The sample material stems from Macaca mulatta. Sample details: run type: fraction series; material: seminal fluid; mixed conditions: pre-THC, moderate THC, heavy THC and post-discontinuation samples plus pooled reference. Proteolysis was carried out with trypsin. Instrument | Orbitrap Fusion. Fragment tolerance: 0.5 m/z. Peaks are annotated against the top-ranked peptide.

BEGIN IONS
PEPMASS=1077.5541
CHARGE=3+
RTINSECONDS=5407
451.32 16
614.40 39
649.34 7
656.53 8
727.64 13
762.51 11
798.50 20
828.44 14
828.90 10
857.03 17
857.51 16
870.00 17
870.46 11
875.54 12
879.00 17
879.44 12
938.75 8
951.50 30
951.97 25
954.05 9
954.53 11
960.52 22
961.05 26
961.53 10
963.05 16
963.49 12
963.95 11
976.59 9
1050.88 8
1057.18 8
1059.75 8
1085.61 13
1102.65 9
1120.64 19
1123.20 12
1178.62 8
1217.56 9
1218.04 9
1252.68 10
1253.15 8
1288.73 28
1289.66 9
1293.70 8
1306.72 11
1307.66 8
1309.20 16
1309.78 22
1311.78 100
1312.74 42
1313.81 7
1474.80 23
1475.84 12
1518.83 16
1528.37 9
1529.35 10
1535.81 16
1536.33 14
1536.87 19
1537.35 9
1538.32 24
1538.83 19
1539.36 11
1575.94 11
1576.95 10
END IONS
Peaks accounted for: {"y1 +K(+304.21)": 451.32, "y2 +Y": 614.40, "y4 +AI": 798.50, "y7 +GTE": 1085.61, "y9 +PE": 1311.78, "y9++": 656.53, "y10 +Y": 1474.80, "y11 +T": 1575.94, "y12++ +H": 857.03, "y14++ +PD": 963.05, "y18++": 1178.62, "b3 +(+304.21)-NTE": 649.34, "b4 +I": 762.51, "b5 +L": 875.54, "b6 +T": 976.59, "b8 +GS": 1120.64, "b9 +W": 1306.72, "b11 +PD": 1518.83, "b12++ +H": 828.44, "b13++ +T": 879.00, "b14++ +Y": 960.52, "b19++": 1217.56, "b20++ +A": 1252.68, "b21++ +I": 1309.20, "y9-H2O": 1293.70, "b8-H2O": 1102.65, "b9-H2O": 1288.73, "b13-H2O++": 870.00, "b14-H2O++": 951.50, "b9 isotope": 1307.66, "y9 isotope": 1312.74, "y10 isotope": 1475.84, "y11 isotope": 1576.95}
Top candidate: (+304.21)-NTEILTGSWPDHTYPEGTEAIYK(+304.21)
Conf.: secure
Modified residues: a TMTpro tag on the N-terminus and a TMTpro tag on K23 | Molecular formula: C134[13C]14H222N30[15N]4O46 | Calculated monoisotopic mass: 3229.6429 Da | Mass error: -0.7 ppm | Intensity explained: 60% | Cleavages seen: 15 of 22 | Precursor neutral mass: 3229.640 Da